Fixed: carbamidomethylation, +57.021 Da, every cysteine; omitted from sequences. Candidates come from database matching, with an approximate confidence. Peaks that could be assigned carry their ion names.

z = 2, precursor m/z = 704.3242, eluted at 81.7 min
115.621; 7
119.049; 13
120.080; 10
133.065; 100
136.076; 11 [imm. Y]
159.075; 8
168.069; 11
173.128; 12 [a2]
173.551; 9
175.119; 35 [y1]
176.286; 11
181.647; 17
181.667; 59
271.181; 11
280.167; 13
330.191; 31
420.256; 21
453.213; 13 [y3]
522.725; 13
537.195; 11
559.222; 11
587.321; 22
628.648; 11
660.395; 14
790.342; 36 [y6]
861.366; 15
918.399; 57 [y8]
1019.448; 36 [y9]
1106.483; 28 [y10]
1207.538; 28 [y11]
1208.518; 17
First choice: VTTSTGASYSYDR
ID confidence: near certain, 99%
Mods: none | Calculated mass: 1406.6314 Da | Cleavages seen: 7 of 12 | Organism: Mycobacterium tuberculosis | Order not fixed by the main ion series: V1-T2, G6-A7, S8-S10, Y11-D12

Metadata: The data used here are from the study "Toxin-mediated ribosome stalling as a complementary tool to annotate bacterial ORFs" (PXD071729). The sample analysed here came from Mycobacterium tuberculosis H37Rv. Digest: trypsin. The instrument in this experiment was Orbitrap Eclipse.